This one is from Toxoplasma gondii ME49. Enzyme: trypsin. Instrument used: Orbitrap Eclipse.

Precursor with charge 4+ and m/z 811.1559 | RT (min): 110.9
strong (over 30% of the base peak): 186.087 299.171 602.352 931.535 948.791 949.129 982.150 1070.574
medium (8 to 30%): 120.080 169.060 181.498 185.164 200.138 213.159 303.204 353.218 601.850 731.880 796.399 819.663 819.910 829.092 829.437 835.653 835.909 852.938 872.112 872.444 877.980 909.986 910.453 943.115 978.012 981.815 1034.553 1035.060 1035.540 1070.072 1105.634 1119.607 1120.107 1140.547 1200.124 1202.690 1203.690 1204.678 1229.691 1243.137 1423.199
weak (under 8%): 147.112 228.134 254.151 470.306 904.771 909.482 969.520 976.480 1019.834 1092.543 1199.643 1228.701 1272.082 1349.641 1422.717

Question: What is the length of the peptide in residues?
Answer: It contains 29 residues.

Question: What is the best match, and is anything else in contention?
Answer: ANLVDDESC(+57.02)VALHLLESGNC(+57.02)IPLRFDGVK
Estimated confidence: firm

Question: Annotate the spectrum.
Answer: y25+++ iso1 = 949.129; b2 = 186.087; y26+++ iso1 = 982.150; b3 = 299.171; y25+++ = 948.791; y8 = 931.535; y19++ iso1 = 1070.574; y17++ = 978.012; y26+++ = 981.815; y23+++ iso1 = 872.444; y19++ = 1070.072; y20++ iso1 = 1120.107; y18++ iso1 = 1035.060; b2-NH3 = 169.060; y3 = 303.204; y24+++ = 910.453; immonium F = 120.080; y14++ = 796.399; y16++ iso1 = 909.986; y15++ = 852.938; y18++ = 1034.553; y23+++ = 872.112; y13++ = 731.880; y20++ = 1119.607; y22++ = 1243.137; y22+++ = 829.092; y16++ = 909.482; y1 = 147.112

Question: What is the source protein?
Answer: IMC sub-compartment protein ISP1 (ISP1, A0A125YZB4), residues 134 to 162.

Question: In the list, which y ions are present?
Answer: y1, y3, y8, y13, y14, y15, y16, y17, y18, y19, y20, y22, y23, y24, y25 and y26.

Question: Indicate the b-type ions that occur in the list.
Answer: b2 and b3.